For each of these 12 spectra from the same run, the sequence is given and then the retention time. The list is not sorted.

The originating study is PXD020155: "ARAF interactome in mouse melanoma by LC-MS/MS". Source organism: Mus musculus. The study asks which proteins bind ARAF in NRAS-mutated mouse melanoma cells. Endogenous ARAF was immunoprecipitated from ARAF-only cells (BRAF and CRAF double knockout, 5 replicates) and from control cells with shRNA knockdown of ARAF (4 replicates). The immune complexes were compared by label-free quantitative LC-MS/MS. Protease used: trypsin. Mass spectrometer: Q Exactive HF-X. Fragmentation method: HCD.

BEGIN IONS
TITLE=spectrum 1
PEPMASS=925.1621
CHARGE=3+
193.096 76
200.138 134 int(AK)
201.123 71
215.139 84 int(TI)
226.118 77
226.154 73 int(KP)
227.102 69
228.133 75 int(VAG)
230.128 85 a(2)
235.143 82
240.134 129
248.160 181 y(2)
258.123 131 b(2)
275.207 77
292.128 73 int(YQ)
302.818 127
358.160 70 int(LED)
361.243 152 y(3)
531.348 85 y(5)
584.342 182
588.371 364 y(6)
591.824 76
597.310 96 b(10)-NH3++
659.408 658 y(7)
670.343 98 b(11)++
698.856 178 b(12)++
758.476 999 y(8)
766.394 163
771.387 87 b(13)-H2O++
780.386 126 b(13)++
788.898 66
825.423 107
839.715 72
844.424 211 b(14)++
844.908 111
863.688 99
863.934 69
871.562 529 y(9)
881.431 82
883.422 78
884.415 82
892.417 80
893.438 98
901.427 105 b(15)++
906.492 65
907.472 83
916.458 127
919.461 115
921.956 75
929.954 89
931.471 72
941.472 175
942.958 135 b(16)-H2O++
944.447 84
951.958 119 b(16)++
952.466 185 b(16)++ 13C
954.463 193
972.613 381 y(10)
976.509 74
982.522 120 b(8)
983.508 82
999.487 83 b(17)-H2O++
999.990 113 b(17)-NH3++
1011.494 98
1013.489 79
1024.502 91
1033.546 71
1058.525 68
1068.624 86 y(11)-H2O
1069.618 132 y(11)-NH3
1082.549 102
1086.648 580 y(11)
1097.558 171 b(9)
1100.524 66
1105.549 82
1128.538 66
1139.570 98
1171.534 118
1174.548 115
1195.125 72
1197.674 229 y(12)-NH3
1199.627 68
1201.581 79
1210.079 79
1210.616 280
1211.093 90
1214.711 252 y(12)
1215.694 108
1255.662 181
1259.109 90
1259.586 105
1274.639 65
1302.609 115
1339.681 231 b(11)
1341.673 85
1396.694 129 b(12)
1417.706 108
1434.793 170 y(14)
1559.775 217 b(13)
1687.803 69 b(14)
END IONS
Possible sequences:
1. WAKPKELEDLEGYQNTIVAGGLITK 0.99
Elution time: 73.4 minutes

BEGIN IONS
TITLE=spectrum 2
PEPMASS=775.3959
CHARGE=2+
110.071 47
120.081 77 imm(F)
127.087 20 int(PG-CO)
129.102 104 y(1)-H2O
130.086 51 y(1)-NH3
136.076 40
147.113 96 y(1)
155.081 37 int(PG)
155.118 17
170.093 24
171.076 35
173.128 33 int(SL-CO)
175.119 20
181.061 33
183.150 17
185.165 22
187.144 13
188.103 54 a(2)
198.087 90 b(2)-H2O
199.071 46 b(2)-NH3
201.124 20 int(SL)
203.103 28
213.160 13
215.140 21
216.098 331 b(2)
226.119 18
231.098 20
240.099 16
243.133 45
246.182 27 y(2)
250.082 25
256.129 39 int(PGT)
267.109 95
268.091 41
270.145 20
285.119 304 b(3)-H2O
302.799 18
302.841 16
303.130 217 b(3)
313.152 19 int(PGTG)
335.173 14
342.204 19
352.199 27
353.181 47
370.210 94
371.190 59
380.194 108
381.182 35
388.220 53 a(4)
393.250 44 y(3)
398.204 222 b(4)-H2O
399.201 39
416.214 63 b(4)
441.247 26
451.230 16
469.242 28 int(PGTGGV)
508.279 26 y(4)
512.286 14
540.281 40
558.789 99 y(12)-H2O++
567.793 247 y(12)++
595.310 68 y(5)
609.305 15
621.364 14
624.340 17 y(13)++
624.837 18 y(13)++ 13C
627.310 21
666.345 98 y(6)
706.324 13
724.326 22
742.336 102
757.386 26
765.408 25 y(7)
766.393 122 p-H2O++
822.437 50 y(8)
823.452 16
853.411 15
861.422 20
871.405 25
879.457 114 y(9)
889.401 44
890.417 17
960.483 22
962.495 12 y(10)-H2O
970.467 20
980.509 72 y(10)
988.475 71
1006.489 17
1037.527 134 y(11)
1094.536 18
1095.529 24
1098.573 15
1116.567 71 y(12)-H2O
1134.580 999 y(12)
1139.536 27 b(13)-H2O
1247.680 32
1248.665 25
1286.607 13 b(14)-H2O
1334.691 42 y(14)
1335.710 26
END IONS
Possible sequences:
1. QSSLPGTGGVASDFVK 0.98
Elution time: 58.4 minutes

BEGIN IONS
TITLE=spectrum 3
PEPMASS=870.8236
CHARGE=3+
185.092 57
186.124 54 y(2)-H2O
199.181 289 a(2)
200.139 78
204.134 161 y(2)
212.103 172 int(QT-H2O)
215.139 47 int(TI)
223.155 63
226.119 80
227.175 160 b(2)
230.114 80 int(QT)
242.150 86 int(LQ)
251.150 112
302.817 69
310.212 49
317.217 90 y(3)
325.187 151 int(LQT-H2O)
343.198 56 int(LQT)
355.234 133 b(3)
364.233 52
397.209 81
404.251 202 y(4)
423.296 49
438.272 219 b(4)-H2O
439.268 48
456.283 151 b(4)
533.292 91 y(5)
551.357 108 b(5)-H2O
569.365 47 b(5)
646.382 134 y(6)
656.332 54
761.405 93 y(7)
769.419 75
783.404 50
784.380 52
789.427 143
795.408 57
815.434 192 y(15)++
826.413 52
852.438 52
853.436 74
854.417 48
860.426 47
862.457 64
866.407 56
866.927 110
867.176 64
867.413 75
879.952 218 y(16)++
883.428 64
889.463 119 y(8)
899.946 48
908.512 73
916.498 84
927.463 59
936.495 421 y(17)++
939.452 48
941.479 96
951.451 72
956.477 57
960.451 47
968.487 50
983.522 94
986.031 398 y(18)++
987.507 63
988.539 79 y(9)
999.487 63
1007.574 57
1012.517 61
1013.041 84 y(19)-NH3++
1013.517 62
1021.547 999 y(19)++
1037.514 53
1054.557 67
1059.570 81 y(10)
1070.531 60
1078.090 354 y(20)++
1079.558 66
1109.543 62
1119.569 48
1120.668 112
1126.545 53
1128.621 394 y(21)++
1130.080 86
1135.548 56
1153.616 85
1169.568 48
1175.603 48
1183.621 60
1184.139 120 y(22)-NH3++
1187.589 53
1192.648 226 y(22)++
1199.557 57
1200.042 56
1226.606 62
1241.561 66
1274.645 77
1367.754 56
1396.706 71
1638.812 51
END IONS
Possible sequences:
1. LLQTIAVLEAQRSQAVQDLESLGK 0.99
Elution time: 85.6 minutes

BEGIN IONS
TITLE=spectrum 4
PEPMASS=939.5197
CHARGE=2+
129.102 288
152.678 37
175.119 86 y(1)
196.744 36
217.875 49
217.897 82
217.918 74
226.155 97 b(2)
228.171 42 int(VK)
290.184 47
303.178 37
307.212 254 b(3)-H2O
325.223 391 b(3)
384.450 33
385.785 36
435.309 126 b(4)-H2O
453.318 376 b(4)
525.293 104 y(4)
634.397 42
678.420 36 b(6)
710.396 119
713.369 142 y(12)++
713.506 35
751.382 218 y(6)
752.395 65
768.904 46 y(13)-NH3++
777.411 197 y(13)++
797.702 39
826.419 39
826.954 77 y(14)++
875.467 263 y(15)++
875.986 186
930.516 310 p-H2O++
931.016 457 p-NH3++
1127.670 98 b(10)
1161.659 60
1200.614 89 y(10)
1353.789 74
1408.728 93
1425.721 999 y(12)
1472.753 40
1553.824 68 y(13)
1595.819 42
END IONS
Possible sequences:
1. KPVKPQSSFKPENHVR 0.99
Elution time: 20.1 minutes

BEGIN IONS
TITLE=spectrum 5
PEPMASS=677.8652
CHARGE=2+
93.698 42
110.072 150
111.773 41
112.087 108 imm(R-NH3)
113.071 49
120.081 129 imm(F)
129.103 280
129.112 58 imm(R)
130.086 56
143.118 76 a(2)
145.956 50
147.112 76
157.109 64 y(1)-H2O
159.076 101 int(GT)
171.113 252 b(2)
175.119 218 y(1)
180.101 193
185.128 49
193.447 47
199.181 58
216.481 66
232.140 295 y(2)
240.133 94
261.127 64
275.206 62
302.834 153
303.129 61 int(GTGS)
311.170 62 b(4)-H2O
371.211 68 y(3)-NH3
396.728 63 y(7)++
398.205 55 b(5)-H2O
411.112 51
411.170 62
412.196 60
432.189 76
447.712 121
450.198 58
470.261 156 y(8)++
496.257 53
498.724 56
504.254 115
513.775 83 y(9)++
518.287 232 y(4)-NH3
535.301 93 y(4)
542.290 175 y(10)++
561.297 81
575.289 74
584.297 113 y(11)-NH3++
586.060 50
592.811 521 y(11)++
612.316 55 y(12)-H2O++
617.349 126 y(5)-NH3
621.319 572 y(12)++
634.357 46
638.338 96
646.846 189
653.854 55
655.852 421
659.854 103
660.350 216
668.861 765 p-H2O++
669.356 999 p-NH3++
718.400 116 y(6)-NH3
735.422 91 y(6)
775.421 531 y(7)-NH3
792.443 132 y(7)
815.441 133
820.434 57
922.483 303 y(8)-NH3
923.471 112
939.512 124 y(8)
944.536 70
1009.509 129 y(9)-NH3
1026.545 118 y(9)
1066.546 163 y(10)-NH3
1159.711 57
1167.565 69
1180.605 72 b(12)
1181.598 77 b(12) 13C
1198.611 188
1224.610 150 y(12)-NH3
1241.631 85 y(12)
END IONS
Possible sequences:
1. IGTGSFGTVFRGR 0.99
Elution time: 48.6 minutes

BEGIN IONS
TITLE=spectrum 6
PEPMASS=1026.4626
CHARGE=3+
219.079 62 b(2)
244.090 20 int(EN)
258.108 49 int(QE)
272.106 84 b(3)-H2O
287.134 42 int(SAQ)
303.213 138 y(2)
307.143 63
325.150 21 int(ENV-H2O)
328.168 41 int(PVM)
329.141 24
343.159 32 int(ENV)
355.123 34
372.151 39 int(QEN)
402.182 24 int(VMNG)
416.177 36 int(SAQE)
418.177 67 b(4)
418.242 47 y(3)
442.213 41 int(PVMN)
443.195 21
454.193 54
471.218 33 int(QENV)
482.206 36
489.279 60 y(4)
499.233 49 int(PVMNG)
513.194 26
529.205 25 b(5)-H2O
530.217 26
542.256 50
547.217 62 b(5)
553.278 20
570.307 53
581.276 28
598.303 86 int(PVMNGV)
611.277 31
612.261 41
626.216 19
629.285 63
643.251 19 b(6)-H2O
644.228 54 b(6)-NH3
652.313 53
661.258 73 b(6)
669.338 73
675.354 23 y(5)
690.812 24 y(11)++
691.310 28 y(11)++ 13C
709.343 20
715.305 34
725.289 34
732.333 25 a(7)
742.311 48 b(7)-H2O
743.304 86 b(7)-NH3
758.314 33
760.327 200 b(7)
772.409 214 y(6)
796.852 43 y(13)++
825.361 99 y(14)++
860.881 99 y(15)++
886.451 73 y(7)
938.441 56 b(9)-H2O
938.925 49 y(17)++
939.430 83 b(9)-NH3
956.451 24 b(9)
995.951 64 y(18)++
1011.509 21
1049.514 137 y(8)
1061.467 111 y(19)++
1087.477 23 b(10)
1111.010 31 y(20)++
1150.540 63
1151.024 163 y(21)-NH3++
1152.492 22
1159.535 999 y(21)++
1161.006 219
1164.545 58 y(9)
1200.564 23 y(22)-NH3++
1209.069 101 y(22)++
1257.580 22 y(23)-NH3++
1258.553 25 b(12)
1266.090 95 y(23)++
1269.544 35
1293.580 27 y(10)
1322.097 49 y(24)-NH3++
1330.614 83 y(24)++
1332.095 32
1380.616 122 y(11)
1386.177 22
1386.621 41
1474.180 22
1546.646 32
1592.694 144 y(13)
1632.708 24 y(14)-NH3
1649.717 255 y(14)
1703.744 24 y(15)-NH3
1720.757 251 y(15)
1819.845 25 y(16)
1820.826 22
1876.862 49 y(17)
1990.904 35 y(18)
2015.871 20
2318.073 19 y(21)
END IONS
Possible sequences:
1. MSAQENVPVMNGVAGPDSEDYNPWADRK 0.99
Elution time: 68.3 minutes

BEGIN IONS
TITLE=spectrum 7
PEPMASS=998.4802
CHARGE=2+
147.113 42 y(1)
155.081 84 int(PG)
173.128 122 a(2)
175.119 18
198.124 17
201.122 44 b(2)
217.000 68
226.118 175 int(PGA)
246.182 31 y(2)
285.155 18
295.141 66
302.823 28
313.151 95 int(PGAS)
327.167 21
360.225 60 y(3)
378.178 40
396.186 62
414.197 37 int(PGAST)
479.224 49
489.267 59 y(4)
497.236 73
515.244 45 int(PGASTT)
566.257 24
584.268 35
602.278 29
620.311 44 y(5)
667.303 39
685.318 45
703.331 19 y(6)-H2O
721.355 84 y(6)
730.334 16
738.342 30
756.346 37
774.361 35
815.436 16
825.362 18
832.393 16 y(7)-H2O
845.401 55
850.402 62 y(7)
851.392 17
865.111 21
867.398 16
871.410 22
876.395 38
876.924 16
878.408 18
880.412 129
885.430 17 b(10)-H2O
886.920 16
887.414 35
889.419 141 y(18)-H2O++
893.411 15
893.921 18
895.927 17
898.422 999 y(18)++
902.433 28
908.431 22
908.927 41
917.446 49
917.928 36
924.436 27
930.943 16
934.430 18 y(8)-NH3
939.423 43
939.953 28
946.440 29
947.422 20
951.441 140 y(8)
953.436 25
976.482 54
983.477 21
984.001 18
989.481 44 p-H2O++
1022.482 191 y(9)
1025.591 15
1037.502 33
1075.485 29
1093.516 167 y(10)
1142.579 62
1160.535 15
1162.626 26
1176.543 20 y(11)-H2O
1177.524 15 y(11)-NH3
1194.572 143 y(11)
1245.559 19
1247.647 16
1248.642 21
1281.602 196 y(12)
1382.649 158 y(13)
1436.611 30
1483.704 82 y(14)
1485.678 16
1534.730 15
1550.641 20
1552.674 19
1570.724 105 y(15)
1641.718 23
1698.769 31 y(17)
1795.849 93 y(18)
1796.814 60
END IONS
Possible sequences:
1. TVPGASTTSTAATETMENVK 0.99
Elution time: 48.5 minutes

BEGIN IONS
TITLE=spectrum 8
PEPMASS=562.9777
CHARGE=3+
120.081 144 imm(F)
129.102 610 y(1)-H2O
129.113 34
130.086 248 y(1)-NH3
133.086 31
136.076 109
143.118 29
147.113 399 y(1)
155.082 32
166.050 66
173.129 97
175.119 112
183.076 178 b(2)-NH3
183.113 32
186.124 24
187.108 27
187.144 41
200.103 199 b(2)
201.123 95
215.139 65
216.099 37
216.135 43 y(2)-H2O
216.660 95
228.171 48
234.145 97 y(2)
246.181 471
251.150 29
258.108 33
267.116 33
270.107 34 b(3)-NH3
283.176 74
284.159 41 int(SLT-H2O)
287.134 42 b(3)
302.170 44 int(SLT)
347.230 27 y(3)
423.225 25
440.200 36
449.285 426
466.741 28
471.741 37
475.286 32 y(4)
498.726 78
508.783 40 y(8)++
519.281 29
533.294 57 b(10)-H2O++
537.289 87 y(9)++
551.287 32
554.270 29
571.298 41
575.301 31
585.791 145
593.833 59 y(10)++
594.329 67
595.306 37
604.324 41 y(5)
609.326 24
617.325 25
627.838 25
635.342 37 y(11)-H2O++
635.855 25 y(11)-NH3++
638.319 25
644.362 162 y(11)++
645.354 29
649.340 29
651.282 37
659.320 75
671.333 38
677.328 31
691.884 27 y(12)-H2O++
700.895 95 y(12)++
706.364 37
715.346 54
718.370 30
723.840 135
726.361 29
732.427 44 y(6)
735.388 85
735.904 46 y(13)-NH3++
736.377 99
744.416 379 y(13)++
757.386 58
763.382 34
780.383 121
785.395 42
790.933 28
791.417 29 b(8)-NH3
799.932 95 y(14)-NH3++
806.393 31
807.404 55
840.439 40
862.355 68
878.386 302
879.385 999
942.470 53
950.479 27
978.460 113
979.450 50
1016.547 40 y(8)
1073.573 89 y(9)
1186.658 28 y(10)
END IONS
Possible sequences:
1. AQSLTLGHFKEQLSK 0.99
Elution time: 42.5 minutes

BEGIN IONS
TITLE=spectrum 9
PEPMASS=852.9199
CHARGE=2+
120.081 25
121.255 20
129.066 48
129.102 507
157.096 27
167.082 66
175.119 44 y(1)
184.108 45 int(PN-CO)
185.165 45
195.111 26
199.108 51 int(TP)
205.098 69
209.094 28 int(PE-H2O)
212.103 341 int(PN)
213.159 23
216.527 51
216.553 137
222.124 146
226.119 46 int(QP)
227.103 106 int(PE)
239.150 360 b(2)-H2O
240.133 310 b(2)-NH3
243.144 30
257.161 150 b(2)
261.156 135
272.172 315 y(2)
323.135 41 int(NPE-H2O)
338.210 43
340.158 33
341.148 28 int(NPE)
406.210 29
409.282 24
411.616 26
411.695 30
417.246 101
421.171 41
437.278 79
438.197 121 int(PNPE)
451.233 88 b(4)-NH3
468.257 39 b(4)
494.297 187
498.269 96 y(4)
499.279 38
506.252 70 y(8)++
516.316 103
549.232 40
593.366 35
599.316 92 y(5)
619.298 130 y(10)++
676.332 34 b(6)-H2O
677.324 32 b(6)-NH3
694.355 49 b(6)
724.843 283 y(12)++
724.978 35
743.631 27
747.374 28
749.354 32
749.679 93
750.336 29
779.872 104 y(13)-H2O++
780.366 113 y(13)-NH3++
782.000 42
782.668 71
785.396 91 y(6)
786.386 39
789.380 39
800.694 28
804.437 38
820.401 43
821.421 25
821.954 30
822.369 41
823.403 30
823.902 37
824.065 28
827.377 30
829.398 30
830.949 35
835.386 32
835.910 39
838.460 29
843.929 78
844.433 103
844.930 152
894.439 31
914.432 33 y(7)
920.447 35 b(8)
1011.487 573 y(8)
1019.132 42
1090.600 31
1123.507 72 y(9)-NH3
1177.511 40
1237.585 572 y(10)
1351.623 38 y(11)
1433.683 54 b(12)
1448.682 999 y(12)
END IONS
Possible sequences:
1. KQPNPEPEWTPEPR 0.99
Elution time: 38.7 minutes

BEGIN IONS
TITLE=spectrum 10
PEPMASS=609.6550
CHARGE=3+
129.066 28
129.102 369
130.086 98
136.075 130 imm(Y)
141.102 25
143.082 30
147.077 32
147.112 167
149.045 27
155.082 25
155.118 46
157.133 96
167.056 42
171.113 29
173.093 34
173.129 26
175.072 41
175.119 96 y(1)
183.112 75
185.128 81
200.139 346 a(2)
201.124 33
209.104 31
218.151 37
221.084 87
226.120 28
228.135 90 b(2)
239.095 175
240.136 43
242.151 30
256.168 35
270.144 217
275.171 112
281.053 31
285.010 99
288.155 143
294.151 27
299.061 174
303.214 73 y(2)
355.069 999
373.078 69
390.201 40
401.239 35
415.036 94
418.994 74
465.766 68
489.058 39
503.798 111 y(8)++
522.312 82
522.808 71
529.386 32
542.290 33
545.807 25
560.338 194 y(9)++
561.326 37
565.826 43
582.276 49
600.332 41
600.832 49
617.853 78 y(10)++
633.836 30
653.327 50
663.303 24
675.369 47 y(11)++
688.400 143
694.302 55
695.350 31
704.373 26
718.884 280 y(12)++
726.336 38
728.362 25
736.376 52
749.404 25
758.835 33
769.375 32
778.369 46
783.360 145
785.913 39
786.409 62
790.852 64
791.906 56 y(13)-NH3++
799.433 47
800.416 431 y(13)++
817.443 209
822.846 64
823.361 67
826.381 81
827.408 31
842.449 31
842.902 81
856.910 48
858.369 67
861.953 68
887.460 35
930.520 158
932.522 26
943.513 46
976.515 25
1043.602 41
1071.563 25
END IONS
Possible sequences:
1. NLYSDDIPHALREKR 0.99
Another precursor seems to contribute: SSLLEKGLDGAK, 2+, precursor 609.34. Ions: y(1) 147.11, b(2) 175.07, y(2) 218.15, y(3) 275.17, b(3) 288.16, y(4) 390.20, b(4) 401.24, y(7) 688.40, y(8) 817.44, y(9) 930.52, b(9) 943.51, b(11) 1071.56
Elution time: 39.0 minutes

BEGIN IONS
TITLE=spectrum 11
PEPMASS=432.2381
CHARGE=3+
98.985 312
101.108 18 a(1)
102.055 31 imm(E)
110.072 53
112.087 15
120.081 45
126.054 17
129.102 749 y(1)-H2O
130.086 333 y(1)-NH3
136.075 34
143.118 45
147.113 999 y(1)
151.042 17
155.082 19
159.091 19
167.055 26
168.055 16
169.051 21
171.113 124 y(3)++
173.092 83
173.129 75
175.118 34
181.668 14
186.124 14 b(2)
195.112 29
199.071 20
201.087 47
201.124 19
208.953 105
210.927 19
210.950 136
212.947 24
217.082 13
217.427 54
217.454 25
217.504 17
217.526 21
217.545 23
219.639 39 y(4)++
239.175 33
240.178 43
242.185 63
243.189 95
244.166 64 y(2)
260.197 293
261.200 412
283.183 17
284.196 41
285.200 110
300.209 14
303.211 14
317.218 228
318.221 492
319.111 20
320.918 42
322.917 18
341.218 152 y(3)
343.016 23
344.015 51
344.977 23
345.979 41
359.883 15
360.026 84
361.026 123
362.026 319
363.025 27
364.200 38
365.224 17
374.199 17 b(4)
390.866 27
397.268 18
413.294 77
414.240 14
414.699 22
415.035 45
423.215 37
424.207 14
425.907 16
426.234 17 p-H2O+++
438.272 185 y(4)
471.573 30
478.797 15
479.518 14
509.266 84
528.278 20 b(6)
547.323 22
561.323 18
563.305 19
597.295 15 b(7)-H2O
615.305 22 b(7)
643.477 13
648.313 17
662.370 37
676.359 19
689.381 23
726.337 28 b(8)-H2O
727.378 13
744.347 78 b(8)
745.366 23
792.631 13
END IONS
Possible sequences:
1. KGTSPGSELPPPK 0.99
Elution time: 24.1 minutes

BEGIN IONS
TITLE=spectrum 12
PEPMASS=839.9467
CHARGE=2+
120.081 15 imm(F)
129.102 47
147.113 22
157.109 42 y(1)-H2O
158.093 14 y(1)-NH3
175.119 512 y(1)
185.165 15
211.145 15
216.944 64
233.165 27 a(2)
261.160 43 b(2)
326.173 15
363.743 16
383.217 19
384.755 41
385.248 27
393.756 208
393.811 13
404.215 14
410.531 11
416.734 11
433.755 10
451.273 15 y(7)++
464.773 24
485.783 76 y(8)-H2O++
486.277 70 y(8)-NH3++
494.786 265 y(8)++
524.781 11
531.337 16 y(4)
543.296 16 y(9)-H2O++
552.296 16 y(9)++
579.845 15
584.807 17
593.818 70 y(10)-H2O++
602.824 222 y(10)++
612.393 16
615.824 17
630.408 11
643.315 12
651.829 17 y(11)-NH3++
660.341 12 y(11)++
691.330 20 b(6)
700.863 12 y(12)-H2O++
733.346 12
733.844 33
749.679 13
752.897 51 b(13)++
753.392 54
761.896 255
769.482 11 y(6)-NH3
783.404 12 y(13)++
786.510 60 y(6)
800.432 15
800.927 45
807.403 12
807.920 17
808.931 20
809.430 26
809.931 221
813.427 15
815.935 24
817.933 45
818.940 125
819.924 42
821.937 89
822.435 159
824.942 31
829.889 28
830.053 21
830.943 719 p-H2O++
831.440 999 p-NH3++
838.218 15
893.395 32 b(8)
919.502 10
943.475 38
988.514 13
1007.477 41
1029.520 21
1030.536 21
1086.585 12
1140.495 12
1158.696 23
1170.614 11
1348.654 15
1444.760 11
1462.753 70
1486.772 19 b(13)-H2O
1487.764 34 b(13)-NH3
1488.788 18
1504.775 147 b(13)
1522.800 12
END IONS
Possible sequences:
1. LFVDTDSDVRLSRR 0.99
Elution time: 44.0 minutes